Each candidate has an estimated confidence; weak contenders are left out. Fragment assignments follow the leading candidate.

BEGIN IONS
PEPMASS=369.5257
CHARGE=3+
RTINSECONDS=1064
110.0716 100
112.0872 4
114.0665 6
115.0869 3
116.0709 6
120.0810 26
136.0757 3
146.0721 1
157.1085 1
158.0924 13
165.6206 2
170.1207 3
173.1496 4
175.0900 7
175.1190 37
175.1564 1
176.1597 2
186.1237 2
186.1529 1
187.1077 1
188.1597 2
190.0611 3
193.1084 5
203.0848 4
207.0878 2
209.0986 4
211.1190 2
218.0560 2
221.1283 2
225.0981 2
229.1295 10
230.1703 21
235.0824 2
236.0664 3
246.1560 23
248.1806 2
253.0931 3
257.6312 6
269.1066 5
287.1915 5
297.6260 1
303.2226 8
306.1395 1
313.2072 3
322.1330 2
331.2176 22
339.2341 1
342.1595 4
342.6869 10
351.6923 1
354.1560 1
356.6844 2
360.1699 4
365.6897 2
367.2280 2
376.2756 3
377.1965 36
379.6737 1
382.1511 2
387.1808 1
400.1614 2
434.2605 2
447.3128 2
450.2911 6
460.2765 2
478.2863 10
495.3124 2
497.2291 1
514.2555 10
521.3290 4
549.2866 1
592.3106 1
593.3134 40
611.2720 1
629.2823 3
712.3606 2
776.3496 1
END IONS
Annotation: y1 = 175.1190; y2 = 246.1560; y3 = 377.1965; y4 = 514.2555; y4++ = 257.6312; y5 = 629.2823; y6 = 776.3496; b1 = 331.2176; b2 = 478.2863; b3 = 593.3134; b4++ = 365.6897; y1-H2O = 157.1085; y1-NH3 = 158.0924; y2-NH3 = 229.1295; y3-NH3 = 360.1699; y4-NH3 = 497.2291; y5-H2O = 611.2720; y5-H2O++ = 306.1395; y6-H2O++ = 379.6737; b2-H2O = 460.2765; b4-H2O = 712.3606; b4-H2O++ = 356.6844; a1 = 303.2226; a2 = 450.2911; int(MA-CO) = 175.0900; int(MA) = 203.0848; int(DH-CO) = 225.0981; int(DH) = 253.0931; int(HM) = 269.1066; int(FDH) = 400.1614; immonium H = 110.0716; immonium R-NH3 = 112.0872; immonium F = 120.0810; tag ion = 230.1703
Candidates:
* [TMT6plex]-TFDHMAR [99%]
Mods: a TMT 6/10/11-plex tag on the N-terminus; Monoisotopic mass: 1105.5542 Da; Precursor mass error: +1.0 ppm; Matched intensity: 79%; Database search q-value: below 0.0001; Protein match: NudC domain-containing protein 3 (NUDCD3, Q8IVD9); Species: Homo sapiens

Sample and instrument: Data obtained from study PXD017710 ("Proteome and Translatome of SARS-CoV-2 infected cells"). Sample: Homo sapiens. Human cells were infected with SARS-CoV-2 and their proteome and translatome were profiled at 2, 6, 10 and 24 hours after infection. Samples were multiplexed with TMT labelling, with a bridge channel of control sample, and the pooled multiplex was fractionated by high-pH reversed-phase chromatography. Proteolysis was carried out with trypsin. Tandem mass spectra were obtained on Q Exactive HF by means of HCD fragmentation.